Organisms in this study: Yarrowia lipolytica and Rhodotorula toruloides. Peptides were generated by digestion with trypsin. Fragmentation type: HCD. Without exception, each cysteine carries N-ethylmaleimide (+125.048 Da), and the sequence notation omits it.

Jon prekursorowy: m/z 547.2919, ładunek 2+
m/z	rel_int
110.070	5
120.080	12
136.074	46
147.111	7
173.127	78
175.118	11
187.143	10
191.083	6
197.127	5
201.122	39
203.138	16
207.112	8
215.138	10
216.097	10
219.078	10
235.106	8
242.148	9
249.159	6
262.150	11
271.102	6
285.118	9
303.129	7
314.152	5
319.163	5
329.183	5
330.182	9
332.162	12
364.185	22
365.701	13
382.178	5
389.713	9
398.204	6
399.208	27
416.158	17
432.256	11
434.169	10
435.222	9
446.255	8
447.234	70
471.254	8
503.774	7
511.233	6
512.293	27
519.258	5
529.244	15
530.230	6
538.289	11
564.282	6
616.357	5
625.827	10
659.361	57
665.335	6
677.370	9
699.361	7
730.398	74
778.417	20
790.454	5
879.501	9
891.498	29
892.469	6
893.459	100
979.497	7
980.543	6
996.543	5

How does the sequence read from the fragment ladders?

A precursor at m/z 547.2919 with charge 2+ means a neutral mass of 1092.569 Da.

y ladder, starting at 19.018 for water plus a proton, read from the C-terminus:
y1 175.118: +156.100 = R
y2 262.150: +87.032 = S
y3 399.208: +137.058 = H
y4 512.293: +113.085 = L/I
y5 659.361: +147.068 = F
y6 730.398: +71.037 = A
y7 893.459: +163.061 = Y
MH+ minus the last y ion: 200.12 = a gap that could be L/I + S, or T + V

b ladder from the N-terminus, baseline proton = 1.007:
b2 201.122: +200.115 = a gap that could be L/I + S, or T + V
b3 364.185: +163.063 = Y
b4 435.222: +71.037 = A

From these steps alone: {200.115}YAFLHSR. Any L could be I.

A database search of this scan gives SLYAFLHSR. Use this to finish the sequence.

SL accounts for the 200.115 gap (calc. 200.116).
Its calculated mass is 1092.572 Da, and the precursor gives 1092.569.

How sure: 99%
Fragment matches: y1+ 175.118 | y2+ 262.150 | y3+ 399.208 | y4+ 512.293 | y5+ 659.361 | y5++ 330.182 | y6+ 730.398 | y6++ 365.701 | y7+ 893.459 | y7++ 447.234 | y8++ 503.774 | b2+ 201.122 | b3+ 364.185 | b4+ 435.222 | y3-NH3+ 382.178 | b5-H2O+ 564.282 | b6-H2O+ 677.370 | a2+ 173.127 | parent-H2O++ 538.289 | int(YA-CO) 207.112 | int(YA) 235.106 | imm. H 110.070 | imm. F 120.080 | imm. Y 136.074